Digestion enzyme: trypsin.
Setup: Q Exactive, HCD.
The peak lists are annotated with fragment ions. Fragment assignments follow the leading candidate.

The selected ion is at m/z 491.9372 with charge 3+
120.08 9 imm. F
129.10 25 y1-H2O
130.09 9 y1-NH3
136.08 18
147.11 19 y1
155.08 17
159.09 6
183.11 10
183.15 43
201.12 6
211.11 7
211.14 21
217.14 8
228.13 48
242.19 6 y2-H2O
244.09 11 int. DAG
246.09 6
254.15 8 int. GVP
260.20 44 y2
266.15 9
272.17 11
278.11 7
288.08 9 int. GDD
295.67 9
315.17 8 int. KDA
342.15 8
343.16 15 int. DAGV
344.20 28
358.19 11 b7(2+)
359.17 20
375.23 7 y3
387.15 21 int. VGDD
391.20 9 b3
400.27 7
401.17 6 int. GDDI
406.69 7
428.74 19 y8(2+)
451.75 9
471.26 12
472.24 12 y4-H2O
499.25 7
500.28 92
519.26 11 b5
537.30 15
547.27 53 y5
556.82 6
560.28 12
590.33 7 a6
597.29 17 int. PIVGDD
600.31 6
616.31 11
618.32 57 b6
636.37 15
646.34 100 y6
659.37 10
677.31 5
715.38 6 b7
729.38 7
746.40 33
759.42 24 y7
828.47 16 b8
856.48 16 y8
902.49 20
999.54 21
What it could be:
  FKDAGVPIVGDDIK (firm, 99%)
PTMs: none
Formula: C67H108N16O21
Theoretical neutral mass: 1472.7875 Da
Error: +1.5 ppm
Cleavages seen: 9 of 13
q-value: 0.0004
Precursor neutral mass: 1472.790 Da
Residues the ladder does not order: F1-D3, A4-G5, G10-D11
Looks chimeric with: LNMIPGVSC(cam)VKPR, charge 3, m/z 490.94; its peaks: b2 228.13, y2 272.17, b3 359.17, y3 400.27, y5 659.37, y6 746.40, y8 902.49, y9 999.54